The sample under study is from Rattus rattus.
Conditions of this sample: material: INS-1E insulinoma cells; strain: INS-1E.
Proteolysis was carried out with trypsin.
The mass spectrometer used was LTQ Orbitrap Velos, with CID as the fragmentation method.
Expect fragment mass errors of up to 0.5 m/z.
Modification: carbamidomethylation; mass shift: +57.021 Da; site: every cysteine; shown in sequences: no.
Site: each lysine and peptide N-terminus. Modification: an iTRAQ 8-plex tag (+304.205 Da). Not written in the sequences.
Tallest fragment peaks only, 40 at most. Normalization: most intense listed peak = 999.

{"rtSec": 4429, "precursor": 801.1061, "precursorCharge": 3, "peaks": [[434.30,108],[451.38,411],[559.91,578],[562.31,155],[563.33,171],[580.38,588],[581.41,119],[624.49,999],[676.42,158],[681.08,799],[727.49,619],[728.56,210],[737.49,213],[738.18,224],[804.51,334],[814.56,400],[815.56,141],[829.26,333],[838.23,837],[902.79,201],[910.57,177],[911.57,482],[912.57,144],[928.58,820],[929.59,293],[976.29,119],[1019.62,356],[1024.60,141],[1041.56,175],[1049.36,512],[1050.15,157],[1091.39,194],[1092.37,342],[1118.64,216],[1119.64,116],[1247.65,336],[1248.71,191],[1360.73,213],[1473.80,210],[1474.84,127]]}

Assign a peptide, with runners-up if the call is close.
EELQSQVELLNSFEK
Estimated confidence: high, 99%

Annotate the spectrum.
b1 (434.30); y1 (451.38); b7^2 (559.91); y2-18 (562.31); b2 (563.33); y2 (580.38); y2 13C (581.41); b8^2 (624.49); b3 (676.42); b9^2 (681.08); y3 (727.49); y3 13C (728.56); b10^2 (737.49); b4 (804.51); y4 (814.56); y4 13C (815.56); b12-18^2 (829.26); b12^2 (838.23); b13-18^2 (902.79); y5-18 (910.57); b13^2 (911.57); y5 (928.58); y5 13C (929.59); b14^2 (976.29); b6 (1019.62); y6-17 (1024.60); y6 (1041.56); b7 (1118.64); b7 13C (1119.64); b8 (1247.65); b8 13C (1248.71); b9 (1360.73); b10 (1473.80); b10 13C (1474.84)

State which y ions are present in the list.
y1, y2, y3, y4, y5 and y6.

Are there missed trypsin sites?
None present.

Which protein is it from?
Tripeptidyl-peptidase 2 (Tpp2, Q64560, Rattus norvegicus), residues 172 to 186.